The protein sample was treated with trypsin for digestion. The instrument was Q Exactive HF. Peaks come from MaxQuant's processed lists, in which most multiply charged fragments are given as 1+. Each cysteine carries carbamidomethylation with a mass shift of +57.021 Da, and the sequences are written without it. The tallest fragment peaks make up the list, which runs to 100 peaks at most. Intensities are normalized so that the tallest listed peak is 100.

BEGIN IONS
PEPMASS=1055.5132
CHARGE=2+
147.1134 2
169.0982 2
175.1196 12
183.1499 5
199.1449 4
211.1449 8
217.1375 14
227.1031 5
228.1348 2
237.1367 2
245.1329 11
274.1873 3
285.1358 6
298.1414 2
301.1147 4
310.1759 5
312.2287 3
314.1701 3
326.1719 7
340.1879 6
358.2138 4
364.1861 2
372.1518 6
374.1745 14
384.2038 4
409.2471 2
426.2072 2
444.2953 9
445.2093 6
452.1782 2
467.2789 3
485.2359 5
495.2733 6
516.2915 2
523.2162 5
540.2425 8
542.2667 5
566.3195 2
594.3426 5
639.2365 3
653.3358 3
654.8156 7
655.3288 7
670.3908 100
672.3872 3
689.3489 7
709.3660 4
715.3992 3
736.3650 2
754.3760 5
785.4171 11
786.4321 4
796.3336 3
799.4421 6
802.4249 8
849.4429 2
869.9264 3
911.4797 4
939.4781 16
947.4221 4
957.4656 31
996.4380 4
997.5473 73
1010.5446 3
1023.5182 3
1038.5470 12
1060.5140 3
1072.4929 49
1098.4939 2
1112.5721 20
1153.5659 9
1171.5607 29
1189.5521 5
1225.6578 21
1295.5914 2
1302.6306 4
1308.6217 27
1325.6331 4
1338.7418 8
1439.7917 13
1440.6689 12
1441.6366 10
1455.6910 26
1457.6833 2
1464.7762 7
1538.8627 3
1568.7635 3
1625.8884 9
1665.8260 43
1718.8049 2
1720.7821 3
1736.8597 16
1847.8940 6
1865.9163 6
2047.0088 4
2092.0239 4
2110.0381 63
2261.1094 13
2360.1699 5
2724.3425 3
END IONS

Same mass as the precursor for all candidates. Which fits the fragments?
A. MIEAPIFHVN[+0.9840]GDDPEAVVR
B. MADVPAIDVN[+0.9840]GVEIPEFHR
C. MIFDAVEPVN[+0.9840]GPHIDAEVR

The peptide is MIEAPIFHVN[+0.9840]GDDPEAVVR (A).

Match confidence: very high
Peaks accounted for: int AP 169.0982, y1 175.1196, int PI-CO 183.1499, int VV 199.1449, int PI 211.1449, a2 217.1375, int PE 227.1031, int HV 237.1367, b2 245.1329, y2 274.1873, int FH 285.1358, int EAP 298.1414, int IEA 314.1701, int PIF 358.2138, b3 374.1745, int FHV 384.2038, y4 444.2953, b4 445.2093, int PIFH 495.2733, b5 542.2667, int PIFHV 594.3426, y12++ 654.8156, y6 670.3908, int PIFHVN[+0.9840] 709.3660, y7 785.4171, b7 802.4249, a8 911.4797, b8 939.4781, y9 957.4656, b9 1038.5470, y10 1072.4929, b10 1153.5659, y11 1171.5607, y12 1308.6217, b12 1325.6331, y13 1455.6910, y14 1568.7635, y15 1665.8260, y16 1736.8597, y17-H2O 1847.8940, y17 1865.9163, p 2110.0381